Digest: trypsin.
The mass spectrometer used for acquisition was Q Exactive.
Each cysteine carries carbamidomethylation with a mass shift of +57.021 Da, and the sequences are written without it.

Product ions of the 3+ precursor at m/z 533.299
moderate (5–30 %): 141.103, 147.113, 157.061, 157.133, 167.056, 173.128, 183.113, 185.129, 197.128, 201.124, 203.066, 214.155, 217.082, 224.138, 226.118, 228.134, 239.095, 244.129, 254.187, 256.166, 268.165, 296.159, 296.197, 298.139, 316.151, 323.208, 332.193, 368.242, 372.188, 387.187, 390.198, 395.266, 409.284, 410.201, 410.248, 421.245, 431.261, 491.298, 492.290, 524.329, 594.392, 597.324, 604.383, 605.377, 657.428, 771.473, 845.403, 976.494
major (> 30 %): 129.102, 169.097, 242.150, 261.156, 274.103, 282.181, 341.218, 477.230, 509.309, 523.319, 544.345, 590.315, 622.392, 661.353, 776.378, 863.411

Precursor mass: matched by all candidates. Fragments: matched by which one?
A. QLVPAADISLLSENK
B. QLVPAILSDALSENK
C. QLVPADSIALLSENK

B (QLVPAILSDALSENK).

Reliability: 99%
Fragment assignments:
mz,ion
129.102,y(1)-H2O
141.103,PA-CO internal
147.113,y(1)
157.133,AI-CO internal
169.097,PA internal
173.128,LS-CO internal
183.113,LS-H2O internal
185.129,AI internal
197.128,VP internal
201.124,LS internal
203.066,SD internal
214.155,a(2)
217.082,SE internal
224.138,b(2)-H2O
242.150,b(2)
244.129,y(2)-NH3
261.156,y(2)
268.165,VPA internal
274.103,SDA internal
282.181,PAI internal
298.139,LSD-H2O internal
316.151,LSD internal
323.208,b(3)-H2O
341.218,b(3)
372.188,y(3)-H2O
387.187,LSDA internal
390.198,y(3)
395.266,PAIL internal
421.245,b(4)-NH3
477.230,y(4)
491.298,b(5)-H2O
509.309,b(5)
590.315,y(5)
597.324,PAILSD internal
604.383,b(6)-H2O
622.392,b(6)
661.353,y(6)
776.378,y(7)
845.403,y(8)-H2O
863.411,y(8)
976.494,y(9)